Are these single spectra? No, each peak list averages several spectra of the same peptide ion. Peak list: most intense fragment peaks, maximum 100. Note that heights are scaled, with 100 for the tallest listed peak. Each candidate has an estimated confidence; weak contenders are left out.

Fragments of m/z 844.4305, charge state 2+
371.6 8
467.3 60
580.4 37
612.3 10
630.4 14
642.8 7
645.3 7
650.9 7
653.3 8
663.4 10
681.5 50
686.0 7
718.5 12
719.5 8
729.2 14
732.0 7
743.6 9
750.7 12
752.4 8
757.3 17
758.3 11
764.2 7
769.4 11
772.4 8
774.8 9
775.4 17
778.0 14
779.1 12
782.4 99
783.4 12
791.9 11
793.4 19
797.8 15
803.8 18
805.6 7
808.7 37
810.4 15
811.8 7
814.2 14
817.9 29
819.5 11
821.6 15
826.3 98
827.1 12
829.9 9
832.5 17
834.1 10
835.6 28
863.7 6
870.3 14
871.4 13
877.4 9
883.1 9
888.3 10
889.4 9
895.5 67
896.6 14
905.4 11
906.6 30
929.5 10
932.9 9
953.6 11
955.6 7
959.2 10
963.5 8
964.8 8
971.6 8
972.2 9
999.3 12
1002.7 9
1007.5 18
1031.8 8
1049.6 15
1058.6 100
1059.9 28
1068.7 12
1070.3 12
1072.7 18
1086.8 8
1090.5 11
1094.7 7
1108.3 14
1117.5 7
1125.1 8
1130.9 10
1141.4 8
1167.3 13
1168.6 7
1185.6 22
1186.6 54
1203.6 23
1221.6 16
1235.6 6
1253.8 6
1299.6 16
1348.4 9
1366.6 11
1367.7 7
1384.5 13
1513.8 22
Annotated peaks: y3 +YER 467.3, y4 +L 580.4, y5 +T 681.5, y6 +T 782.4, y7 +I 895.5, y8 +Y 1058.6, y9 +Q 1186.6, y10 +L 1299.6, b6 630.4, b7 +Y 793.4, b8 +I 906.6, b9 +T 1007.5, b11 +TL 1221.6, b13 +YE 1513.8, y5-H2O 663.4, y9-H2O 1168.6, b6-H2O 612.3, b7-H2O 775.4, b10-H2O 1090.5, b11-H2O 1203.6, prec-H2O++ 835.6, y6 iso1 783.4, y7 iso1 896.6
Candidate: STAELQYITTLYER
Match probability: 99%
Molecular formula: C75H118N18O26; From protein: U4/U6 snRNA-associated-splicing factor prp24 (prp24, Q9USY2); Protein positions: 284-297; Order taken from the database: S1-E4, Y12-E13

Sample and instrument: The sample was prepared from Schizosaccharomyces pombe. Fragmentation method: CID. MS2 resolution: low (0.5 m/z tolerance).